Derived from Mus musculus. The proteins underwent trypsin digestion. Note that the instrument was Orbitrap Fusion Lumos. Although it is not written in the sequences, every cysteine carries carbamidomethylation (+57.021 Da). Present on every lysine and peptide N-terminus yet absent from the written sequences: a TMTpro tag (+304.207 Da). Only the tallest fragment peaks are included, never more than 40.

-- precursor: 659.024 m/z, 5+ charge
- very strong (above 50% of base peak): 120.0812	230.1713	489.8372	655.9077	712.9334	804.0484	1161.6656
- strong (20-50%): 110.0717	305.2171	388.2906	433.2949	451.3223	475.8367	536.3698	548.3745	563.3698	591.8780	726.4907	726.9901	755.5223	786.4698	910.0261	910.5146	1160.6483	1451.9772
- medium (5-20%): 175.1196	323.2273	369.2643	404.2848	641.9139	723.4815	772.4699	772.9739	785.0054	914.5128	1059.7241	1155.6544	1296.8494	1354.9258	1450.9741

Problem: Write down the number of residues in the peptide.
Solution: Residues: 15.

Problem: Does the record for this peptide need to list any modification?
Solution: Modifications to report: none.

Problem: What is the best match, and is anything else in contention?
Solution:
  KQIFGQNFIPPKKPK, very strong

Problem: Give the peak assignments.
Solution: 712.9334 b7(2+), 804.0484 y6(2+), 120.0812 imm(F), 655.9077 b6(2+), 489.8372 b3(2+), 786.4698 b8(2+), 563.3698 b4(2+), 451.3223 y1, 548.3745 y2, 305.2171 tag ion, 433.2949 b2(2+), 536.3698 y6(3+), 755.5223 y5(2+), 591.8780 b5(2+), 1059.7241 internal PPKK, 369.2643 b1(2+)